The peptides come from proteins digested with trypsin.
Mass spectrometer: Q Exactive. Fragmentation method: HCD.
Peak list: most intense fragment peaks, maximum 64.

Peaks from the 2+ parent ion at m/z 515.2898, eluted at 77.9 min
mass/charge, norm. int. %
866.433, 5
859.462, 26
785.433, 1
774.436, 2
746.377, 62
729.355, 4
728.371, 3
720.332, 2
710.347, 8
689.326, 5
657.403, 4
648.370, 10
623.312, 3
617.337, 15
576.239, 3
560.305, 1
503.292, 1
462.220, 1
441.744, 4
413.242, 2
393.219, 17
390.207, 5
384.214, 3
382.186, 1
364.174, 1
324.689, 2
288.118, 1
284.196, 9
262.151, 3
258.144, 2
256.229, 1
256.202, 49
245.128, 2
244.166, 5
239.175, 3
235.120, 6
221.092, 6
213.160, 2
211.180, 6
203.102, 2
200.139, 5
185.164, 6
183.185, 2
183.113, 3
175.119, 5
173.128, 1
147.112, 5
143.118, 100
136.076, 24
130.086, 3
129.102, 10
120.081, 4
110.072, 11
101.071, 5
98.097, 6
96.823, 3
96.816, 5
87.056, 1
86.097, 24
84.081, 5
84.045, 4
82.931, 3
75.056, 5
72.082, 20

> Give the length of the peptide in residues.
8 residues long.

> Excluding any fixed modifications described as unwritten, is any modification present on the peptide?
Affirmative: carbamidomethylation on the N-terminus.

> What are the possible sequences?
(+57.02)-ILENLQSR
Est. probability: 85%

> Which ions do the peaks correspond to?
175.12 y1; 262.15 y2; 390.21 y3; 503.29 y4; 617.34 y5; 746.38 y6; 859.46 y7; 284.20 b2; 413.24 b3; 245.13 y2-NH3; 728.37 y6-H2O; 729.36 y6-NH3; 143.12 a1; 256.20 a2; 84.05 imm. E-H2O; 86.10 imm. L/I; 87.06 imm. N; 101.07 imm. Q

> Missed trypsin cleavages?
No, none.